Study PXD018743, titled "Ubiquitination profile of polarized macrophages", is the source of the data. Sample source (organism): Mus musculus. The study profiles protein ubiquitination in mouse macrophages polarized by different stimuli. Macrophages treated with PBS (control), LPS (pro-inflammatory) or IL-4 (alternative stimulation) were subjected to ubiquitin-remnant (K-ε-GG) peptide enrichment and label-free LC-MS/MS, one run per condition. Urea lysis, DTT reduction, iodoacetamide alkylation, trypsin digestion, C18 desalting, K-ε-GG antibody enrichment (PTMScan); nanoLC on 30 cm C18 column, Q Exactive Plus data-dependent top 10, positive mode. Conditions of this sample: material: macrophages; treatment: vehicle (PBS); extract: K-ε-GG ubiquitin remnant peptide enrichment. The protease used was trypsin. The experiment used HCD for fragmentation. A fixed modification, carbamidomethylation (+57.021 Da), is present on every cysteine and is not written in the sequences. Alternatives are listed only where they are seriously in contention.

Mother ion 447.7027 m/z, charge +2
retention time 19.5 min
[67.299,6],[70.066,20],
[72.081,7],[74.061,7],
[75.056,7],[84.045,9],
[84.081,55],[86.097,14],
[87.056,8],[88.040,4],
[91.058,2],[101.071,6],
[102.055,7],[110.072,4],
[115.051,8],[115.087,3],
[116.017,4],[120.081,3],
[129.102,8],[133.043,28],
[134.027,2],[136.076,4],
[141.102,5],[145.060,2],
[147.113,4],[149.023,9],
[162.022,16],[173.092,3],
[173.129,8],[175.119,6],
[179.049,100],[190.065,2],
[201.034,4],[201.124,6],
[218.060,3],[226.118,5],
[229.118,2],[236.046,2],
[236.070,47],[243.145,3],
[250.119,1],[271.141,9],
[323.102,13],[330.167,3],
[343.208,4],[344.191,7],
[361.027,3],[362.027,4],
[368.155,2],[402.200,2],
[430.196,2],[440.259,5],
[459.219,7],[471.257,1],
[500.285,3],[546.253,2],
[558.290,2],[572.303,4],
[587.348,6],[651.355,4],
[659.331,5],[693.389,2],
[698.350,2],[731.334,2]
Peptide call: TK(gg)DISGC - very high, 99%
Mods: a diglycine remnant of ubiquitin on K2; Theoretical neutral mass: 893.3913 Da; Explained intensity: 46%; Backbone bonds with an ion: 5 of 6; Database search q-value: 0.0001; Protein match: S-adenosyl-L-methionine-dependent tRNA 4-demethylwyosine synthase TYW1 (Tyw1, Q8BJM7); Location: 715-721; Organism: Mus musculus; Order taken from the database: T1-K2
Matched peaks: y(1) at 179.049 | y(2) at 236.070 | y(3) at 323.102 | b(2) at 344.191 | b(3) at 459.219 | b(4) at 572.303 | b(5) at 659.331 | b(5)²⁺ at 330.167 | y(2)-H2O at 218.060 | b(6)-H2O at 698.350 | a(1) at 74.061 | int. K(gg)DI at 471.257 | int. K(gg)DIS at 558.290 | imm. L/I at 86.097 | imm. D at 88.040 | imm. C(cam) at 133.043